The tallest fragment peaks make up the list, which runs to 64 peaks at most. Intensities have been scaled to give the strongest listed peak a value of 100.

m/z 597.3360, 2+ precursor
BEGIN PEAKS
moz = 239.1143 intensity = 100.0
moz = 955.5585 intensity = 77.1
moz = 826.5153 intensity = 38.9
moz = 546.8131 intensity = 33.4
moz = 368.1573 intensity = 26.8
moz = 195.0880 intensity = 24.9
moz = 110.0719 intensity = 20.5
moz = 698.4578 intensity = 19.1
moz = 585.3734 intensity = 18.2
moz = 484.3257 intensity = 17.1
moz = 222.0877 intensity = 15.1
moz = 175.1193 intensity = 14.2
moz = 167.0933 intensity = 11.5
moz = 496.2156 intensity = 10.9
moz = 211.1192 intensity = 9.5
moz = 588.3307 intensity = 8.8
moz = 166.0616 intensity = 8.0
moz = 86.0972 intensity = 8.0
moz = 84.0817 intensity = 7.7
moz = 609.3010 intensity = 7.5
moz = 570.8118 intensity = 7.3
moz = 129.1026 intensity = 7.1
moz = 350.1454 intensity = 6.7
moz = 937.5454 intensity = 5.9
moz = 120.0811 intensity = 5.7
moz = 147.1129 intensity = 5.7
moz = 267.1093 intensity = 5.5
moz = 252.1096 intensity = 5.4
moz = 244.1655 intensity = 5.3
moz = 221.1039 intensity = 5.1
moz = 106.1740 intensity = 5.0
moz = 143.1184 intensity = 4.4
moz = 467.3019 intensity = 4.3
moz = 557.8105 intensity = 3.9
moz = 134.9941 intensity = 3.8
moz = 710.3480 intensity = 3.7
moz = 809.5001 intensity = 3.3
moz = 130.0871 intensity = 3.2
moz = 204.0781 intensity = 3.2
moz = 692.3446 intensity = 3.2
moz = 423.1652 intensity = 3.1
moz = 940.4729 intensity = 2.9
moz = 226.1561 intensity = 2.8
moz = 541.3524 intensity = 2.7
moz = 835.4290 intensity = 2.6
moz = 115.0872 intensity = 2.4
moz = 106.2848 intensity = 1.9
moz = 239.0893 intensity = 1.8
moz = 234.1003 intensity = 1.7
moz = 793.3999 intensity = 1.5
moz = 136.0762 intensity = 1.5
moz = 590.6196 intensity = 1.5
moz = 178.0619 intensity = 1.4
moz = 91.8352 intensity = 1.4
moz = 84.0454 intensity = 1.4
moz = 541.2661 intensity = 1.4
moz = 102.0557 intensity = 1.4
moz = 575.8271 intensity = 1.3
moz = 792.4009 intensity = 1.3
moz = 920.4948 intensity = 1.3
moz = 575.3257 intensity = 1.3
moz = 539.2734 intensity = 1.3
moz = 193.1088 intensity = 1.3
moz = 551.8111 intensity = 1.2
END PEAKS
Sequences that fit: {"THEQLTPLVR": "very high, 99%"}
Mods: none
Calculated monoisotopic mass: 1192.6564 Da
Explained intensity: 72%
Bond coverage: 7 of 9
Source protein: Apolipoprotein A-II (Apoa2, P09813)
Taxon: Mus musculus
Observed mass: 1192.657 Da
Residues the ladder does not order: P7-V9
Fragment matches:
- 84.05: imm. E-H2O
- 86.10: imm. L/I
- 102.06: imm. E
- 110.07: imm. H
- 175.12: y1
- 211.12: a2
- 221.10: b2-H2O
- 239.11: b2
- 267.11: internal HE
- 350.15: b3-H2O
- 368.16: b3
- 467.30: y4-NH3
- 484.33: y4
- 496.22: b4
- 546.81: y9(2+)
- 585.37: y5
- 588.33: p-H2O(2+)
- 609.30: b5
- 692.34: b6-H2O
- 698.46: y6
- 710.35: b6
- 826.52: y7
- 937.55: y8-H2O
- 955.56: y8

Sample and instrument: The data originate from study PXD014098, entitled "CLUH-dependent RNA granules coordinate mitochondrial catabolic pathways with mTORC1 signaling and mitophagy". The sample analysed here came from Mus musculus. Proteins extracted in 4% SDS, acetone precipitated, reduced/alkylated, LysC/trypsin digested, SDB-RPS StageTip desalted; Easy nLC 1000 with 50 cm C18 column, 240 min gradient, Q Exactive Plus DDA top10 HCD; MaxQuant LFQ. Recorded for this sample: material: primary hepatocytes; genotype: liver-specific Cluh knockout. The peptides come from proteins digested with trypsin. Fragmentation = HCD.